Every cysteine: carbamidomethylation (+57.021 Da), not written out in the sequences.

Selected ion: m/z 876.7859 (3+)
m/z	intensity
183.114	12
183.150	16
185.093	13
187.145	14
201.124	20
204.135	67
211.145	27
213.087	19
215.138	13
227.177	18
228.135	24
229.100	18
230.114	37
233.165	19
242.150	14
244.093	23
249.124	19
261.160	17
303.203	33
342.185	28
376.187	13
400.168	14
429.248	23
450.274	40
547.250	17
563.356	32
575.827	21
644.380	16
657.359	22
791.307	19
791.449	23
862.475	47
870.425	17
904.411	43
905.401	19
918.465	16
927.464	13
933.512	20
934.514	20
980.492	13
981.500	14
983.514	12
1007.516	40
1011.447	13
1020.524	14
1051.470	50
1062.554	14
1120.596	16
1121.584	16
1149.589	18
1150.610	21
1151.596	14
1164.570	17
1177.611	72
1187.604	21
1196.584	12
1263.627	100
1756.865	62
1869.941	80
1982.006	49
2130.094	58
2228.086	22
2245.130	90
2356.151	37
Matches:
#1 VGVQDFLLLENHNSEAAFIENLR (0.99)
Calculated monoisotopic mass: 2627.3344 Da | Backbone bonds with an ion: 10 of 22 | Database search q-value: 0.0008 | Observed mass: 2627.336 Da | Residues the ladder does not order: V1-Q4, F6-L7, L9-H12, F18-R23
Explained peaks: y6 791.449 | y7 862.475 | y8 933.512 | y9 1062.554 | y10 1149.589 | y11 1263.627 | y15 1756.865 | y16 1869.941 | y18 2130.094 | y19 2245.130 | y15-NH3++ 870.425 | y17-NH3++ 983.514 | y19-NH3 2228.086 | y20-NH3 2356.151 | DFL internal 376.187 | y8 iso1 934.514

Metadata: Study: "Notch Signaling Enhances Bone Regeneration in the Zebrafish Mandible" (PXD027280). Source species: Danio rerio. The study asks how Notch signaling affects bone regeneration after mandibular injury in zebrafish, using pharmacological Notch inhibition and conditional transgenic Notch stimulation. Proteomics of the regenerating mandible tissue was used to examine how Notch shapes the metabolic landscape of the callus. Protein cleavage by trypsin. What were the spectra measured on? Q Exactive HF. Fragment m/z values are singly charged equivalents where a charge could be assigned, and as recorded otherwise.